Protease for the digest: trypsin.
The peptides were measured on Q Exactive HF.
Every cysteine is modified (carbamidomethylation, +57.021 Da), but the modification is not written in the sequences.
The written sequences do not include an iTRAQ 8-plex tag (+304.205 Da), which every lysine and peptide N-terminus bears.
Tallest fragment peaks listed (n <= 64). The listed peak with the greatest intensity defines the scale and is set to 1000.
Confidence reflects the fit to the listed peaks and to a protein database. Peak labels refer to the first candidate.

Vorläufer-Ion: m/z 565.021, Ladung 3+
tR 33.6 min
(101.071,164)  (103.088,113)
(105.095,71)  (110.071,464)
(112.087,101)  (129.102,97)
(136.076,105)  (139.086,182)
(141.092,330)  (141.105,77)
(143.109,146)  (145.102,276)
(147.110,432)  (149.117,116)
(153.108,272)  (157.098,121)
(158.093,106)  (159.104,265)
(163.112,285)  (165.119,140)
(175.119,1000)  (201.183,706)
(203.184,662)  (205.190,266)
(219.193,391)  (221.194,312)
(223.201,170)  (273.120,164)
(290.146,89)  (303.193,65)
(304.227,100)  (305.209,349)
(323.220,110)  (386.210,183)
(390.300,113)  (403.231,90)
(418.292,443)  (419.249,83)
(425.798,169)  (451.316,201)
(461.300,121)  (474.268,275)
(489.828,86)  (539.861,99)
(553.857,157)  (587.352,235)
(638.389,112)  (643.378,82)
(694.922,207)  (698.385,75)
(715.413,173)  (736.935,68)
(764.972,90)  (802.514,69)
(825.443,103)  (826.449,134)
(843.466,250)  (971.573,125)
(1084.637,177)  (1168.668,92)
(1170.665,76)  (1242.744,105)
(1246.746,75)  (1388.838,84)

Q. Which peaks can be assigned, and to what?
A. 175.119 y1, 418.292 b1, 474.268 y4, 843.466 y7, 587.352 y5, 386.210 y3-NH3, 715.413 y6, 425.798 b2++, 101.071 immonium Q, 273.120 y2-NH3, 553.857 b4++, 826.449 y7-NH3, 390.300 a1, 638.389 y8++, 158.093 y1-NH3, 825.443 y7-H2O, 112.087 immonium R-NH3, 403.231 y3, 290.146 y2, 489.828 b3++, 698.385 y6-NH3, 802.514 int(KQQI)

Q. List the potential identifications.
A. IKQQIALDR, 99%

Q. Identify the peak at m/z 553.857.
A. The signal at m/z 553.857 corresponds to b4++, namely the first 4 residues (IKQQ), charge 2+.

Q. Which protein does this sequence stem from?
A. UBX domain-containing protein 4 (UBXN4, G1DGF0), residues 268 to 276; number of other genes with the same peptide: 2.